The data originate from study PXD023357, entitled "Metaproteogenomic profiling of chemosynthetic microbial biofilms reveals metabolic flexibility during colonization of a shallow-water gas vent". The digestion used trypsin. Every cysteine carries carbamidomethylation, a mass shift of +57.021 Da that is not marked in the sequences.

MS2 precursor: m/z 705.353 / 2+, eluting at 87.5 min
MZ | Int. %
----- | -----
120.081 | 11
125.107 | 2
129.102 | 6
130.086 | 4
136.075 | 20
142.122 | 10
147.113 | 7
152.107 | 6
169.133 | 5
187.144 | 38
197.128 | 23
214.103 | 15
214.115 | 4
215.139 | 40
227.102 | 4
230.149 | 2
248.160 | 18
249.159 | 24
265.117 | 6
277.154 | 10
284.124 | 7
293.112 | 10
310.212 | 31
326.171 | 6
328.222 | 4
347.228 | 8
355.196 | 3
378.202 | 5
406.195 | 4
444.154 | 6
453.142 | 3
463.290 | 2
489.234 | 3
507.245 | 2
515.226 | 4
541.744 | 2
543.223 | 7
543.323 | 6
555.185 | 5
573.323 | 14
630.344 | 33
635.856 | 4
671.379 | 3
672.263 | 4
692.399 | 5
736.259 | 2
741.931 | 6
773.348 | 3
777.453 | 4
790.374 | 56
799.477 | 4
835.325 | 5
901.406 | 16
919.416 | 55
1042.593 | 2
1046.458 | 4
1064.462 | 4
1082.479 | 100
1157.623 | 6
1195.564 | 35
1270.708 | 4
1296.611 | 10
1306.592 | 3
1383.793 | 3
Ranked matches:
1. LTIYECGPEVTK 0.99
Modified residues: only the fixed ones | Elemental formula: C62H100N14O21S | Matched intensity: 81% | Bond coverage: 10 of 11
Peak assignments:
* 1082.48 = y9
* 790.37 = y7
* 919.42 = y8
* 215.14 = b2
* 187.14 = a2
* 1195.56 = y10
* 630.34 = y6
* 310.21 = b3-H2O
* 249.16 = internal IY-CO
* 197.13 = b2-H2O
* 136.08 = imm. Y
* 248.16 = y2
* 901.41 = y8-H2O
* 573.32 = y5
* 293.11 = internal YE
* 1296.61 = y11
* 277.15 = internal IY
* 347.23 = y3
* 284.12 = internal GPE
* 147.11 = y1
* 444.15 = internal ECGP
* 265.12 = internal YE-CO
* 129.10 = y1-H2O
* 326.17 = internal PEV
* 378.20 = internal TIY
* 406.20 = internal IYE
* 227.10 = internal PE
* 130.09 = y1-NH3
* 1064.46 = y9-H2O
* 328.22 = b3
* 453.14 = internal YEC
* 773.35 = y7-NH3
* 507.25 = internal TIYE
* 541.74 = y9 2+
* 230.15 = y2-H2O